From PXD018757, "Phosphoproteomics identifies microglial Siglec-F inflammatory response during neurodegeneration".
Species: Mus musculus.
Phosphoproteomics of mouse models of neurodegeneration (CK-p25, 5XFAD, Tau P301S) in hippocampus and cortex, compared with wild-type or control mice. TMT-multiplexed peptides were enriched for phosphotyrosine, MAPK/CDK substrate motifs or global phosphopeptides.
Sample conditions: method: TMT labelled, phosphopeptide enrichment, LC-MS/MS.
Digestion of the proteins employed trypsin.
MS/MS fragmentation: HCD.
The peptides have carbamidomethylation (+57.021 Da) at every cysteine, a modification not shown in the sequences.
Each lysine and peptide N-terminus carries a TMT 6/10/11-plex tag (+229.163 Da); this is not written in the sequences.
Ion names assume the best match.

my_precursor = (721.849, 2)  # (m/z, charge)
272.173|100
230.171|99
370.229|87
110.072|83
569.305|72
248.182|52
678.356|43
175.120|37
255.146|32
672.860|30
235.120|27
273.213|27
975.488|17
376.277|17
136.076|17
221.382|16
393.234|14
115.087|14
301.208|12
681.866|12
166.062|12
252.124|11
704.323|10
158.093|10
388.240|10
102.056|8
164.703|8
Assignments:
m/z 175.120: y1 +R
m/z 272.173: y2 +P
m/z 569.305: y5 +APE
m/z 975.488: y9
m/z 301.208: b1 +A
m/z 158.093: y1-17
m/z 255.146: y2-17
m/z 370.229: b2-98
m/z 273.213: a1
m/z 672.860: parent-98^2+
m/z 102.056: E immonium
m/z 230.171: cleaved tag
ID: AS(ph)PPPDAPEPR (firm)
Modified residues: phosphorylation on S2 | Monoisotopic mass: 1441.6806 Da | Bonds covered: 5 of 10 | Species: Mus musculus | Order not fixed by the main ion series: P3-D6, A7-E9